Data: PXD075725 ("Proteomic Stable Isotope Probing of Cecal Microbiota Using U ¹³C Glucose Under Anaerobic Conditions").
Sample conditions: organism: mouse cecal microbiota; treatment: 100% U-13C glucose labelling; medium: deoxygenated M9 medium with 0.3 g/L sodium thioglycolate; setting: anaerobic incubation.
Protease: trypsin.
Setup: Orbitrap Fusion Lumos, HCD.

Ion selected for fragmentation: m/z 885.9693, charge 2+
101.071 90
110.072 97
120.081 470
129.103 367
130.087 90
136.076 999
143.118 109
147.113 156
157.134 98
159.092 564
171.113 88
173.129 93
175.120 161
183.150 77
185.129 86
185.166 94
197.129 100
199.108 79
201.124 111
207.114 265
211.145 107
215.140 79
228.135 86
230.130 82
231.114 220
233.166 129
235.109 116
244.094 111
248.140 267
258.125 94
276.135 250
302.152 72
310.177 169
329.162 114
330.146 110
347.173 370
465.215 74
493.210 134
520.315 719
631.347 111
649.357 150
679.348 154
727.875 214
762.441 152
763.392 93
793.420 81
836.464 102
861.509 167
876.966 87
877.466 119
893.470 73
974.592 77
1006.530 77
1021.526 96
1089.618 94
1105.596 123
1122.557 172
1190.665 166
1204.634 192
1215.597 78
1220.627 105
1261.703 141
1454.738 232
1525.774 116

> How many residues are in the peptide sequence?
15 residues in total.

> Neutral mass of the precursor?
1769.924 Da, i.e. (m/z − 1.00728) × 2.

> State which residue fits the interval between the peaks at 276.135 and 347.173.
The step is 71.038; alanine (A) has residue mass 71.037 and matches it.

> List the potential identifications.
1. QFAYATDIVIEPLYK, near certain

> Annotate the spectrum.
{"101.071": "a1+", "120.081": "imm(F)", "129.103": "y1-H2O+", "130.087": "y1-NH3+", "136.076": "imm(Y)", "147.113": "y1+", "183.150": "int(PL-CO)", "207.114": "int(AY-CO)", "211.145": "int(PL)", "235.109": "int(AY)", "248.140": "a2+", "258.125": "b2-H2O+", "276.135": "b2+", "310.177": "y2+", "329.162": "b3-H2O+", "330.146": "b3-NH3+", "347.173": "b3+", "493.210": "b4-NH3+", "520.315": "y4+", "649.357": "y5+", "762.441": "y6+", "861.509": "y7+", "876.966": "parent-H2O++", "877.466": "parent-NH3++", "974.592": "y8+", "1089.618": "y9+", "1190.665": "y10+", "1261.703": "y11+"}

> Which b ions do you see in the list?
b2 and b3.

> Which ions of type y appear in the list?
y1, y2, y4, y5, y6, y7, y8, y9, y10 and y11.

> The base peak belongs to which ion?
The peak at m/z 136.076 is imm(Y): the immonium ion of tyrosine.